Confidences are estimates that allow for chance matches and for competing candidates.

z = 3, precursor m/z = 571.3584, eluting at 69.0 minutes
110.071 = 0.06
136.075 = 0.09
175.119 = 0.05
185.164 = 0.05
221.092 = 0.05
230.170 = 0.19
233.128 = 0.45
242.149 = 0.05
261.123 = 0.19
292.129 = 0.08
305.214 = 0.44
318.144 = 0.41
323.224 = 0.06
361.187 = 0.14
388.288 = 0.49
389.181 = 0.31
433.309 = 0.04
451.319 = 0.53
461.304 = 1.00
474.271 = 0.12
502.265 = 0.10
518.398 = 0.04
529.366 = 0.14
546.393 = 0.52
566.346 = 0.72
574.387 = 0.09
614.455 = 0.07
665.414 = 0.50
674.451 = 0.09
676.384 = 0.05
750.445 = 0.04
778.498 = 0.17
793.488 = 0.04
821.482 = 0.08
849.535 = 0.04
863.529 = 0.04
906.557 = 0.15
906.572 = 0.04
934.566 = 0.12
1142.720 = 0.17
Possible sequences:
* LK(+304.21)PYGALVDK(+304.21): 99%
PTMs: a TMTpro tag on K2 and a TMTpro tag on K10
Elemental formula: C68[13C]14H136N14[15N]4O20
Calculated monoisotopic mass: 1711.0529 Da
Explained intensity: 57%
Backbone bonds with an ion: 7 of 9
Source protein: Collagen alpha-1(VI) chain (Col6a1, Q04857)
Position in protein: 51-60
Measured neutral mass: 1711.053 Da
Stretches of unproven order: L1-K2, P3-Y4
What each peak is:
110.071 = 0.06 n/a
136.075 = 0.09 imm. Y
175.119 = 0.05 n/a
185.164 = 0.05 n/a
221.092 = 0.05 n/a
230.170 = 0.19 n/a
233.128 = 0.45 n/a
242.149 = 0.05 GAL internal
261.123 = 0.19 n/a
292.129 = 0.08 YGA internal
305.214 = 0.44 tag ion
318.144 = 0.41 PYG internal
323.224 = 0.06 n/a
361.187 = 0.14 n/a
388.288 = 0.49 n/a
389.181 = 0.31 PYGA internal
433.309 = 0.04 y1-18
451.319 = 0.53 y1
461.304 = 1.00 n/a
474.271 = 0.12 n/a
502.265 = 0.10 PYGAL internal
518.398 = 0.04 a2
529.366 = 0.14 b2-17
546.393 = 0.52 b2
566.346 = 0.72 y2
574.387 = 0.09 n/a
614.455 = 0.07 n/a
665.414 = 0.50 y3
674.451 = 0.09 n/a
676.384 = 0.05 n/a
750.445 = 0.04 K(+304.21)PYG internal
778.498 = 0.17 y4
793.488 = 0.04 n/a
821.482 = 0.08 n/a
849.535 = 0.04 y5
863.529 = 0.04 b5
906.557 = 0.15 y6
906.572 = 0.04 a6
934.566 = 0.12 b6
1142.720 = 0.17 n/a

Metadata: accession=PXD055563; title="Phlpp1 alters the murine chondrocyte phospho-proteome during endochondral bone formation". Origin (species): Mus musculus. Sample conditions: material: chondrocytes; extract: total protein (unenriched); fraction: 01. Digest: trypsin. Recorded on Orbitrap Fusion Lumos.